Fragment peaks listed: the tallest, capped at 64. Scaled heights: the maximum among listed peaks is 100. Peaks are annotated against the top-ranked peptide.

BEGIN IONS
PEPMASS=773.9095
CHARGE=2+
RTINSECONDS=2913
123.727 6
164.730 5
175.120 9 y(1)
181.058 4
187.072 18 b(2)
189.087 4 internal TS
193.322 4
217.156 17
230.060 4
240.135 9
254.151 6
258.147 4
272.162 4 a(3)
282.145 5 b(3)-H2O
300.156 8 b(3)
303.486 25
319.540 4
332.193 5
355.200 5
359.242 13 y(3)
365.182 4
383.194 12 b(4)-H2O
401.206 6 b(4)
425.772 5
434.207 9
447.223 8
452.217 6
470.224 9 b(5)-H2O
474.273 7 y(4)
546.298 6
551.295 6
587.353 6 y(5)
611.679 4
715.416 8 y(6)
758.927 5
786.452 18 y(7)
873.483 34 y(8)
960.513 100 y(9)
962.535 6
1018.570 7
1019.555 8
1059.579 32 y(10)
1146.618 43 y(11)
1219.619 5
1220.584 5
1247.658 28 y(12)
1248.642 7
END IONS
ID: EGLTSVSSAQLDLAR
Confidence in the match: 99%
Not ruled out: nothing close
Modifications: none; Calculated mass: 1545.7999 Da; Mass error: +3.0 ppm; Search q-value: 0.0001; Source protein: Eukaryotic translation initiation factor 3 subunit M (eIF3m, Q7JVI3); Organism: Drosophila melanogaster; Residues the ladder does not order: E1-G2, L13-A14

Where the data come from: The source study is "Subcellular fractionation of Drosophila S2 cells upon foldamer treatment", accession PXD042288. Derived from Drosophila melanogaster. Cleaved with trypsin. Which instrument and fragmentation? Q Exactive HF and HCD.